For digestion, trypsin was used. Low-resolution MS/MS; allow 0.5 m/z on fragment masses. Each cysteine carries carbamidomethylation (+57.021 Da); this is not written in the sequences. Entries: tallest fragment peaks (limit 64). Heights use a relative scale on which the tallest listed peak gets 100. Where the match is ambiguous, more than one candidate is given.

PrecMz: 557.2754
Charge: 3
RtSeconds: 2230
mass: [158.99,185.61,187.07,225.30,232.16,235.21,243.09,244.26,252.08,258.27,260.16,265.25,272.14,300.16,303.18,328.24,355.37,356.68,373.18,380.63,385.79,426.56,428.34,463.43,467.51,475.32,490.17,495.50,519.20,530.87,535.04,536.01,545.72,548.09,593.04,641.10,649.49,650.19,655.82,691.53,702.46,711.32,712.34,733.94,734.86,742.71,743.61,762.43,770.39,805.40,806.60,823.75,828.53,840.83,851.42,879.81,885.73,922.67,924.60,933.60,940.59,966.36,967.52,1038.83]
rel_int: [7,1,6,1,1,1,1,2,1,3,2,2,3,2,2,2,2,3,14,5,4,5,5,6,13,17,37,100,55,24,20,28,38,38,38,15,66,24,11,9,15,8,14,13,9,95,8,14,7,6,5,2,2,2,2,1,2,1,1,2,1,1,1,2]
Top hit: DAWLNHKNECAAIK [confident, 99%]
Molecular formula: C72H112N22O22S | Error: +0.1 ppm | Backbone bonds with an ion: 9 of 13 | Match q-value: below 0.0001 | Neutral mass: 1668.804 Da | Order not fixed by the main ion series: E9-I13
Peaks accounted for:
| m/z | ion |
|---|---|
| 691.53 | y6 |
| 805.40 | y7 |
| 933.60 | y8 |
| 467.51 | y8(2+) |
| 536.01 | y9(2+) |
| 593.04 | y10(2+) |
| 649.49 | y11(2+) |
| 742.71 | y12(2+) |
| 495.50 | y12(3+) |
| 519.20 | y13(3+) |
| 187.07 | b2 |
| 373.18 | b3 |
| 490.17 | b8(2+) |
| 762.43 | b13(2+) |
| 545.72 | b9-H2O(2+) |